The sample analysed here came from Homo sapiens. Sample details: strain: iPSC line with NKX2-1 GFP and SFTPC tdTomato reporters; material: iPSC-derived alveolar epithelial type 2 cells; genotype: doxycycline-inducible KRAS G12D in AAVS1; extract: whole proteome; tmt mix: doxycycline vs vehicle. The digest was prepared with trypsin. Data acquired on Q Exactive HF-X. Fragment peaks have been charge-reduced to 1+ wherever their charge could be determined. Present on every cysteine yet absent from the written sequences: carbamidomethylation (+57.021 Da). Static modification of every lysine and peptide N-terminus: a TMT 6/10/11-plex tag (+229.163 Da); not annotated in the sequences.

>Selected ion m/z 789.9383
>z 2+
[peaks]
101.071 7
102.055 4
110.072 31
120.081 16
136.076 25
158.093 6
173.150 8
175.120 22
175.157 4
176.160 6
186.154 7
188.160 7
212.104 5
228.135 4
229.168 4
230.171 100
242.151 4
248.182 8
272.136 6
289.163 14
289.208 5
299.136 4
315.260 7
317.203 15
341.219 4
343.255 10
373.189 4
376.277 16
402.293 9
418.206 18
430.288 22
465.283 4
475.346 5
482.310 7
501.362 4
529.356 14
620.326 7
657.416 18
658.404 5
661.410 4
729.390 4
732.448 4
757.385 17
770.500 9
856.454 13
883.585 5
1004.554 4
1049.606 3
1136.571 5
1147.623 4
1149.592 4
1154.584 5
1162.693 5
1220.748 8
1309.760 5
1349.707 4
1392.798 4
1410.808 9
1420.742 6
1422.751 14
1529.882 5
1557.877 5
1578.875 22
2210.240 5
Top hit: SIVQIIYDENR (confidence 50%); or SLVQIIYDENR (confidence 50%)
Peak assignments, assuming the first: 101.071 -> Imm-Q, 102.055 -> Imm-E, 136.076 -> Imm-Y, 158.093 -> y1-NH3, 175.120 -> y1, 230.171 -> cleaved tag, 272.136 -> y2-NH3, 289.163 -> y2, 289.208 -> a1, 317.203 -> b1, 341.219 -> internal IVQ, 402.293 -> a2, 418.206 -> y3, 430.288 -> b2, 501.362 -> a3, 529.356 -> b3, 657.416 -> b4, 770.500 -> b5, 883.585 -> b6, 1149.592 -> y9, 1578.875 -> prec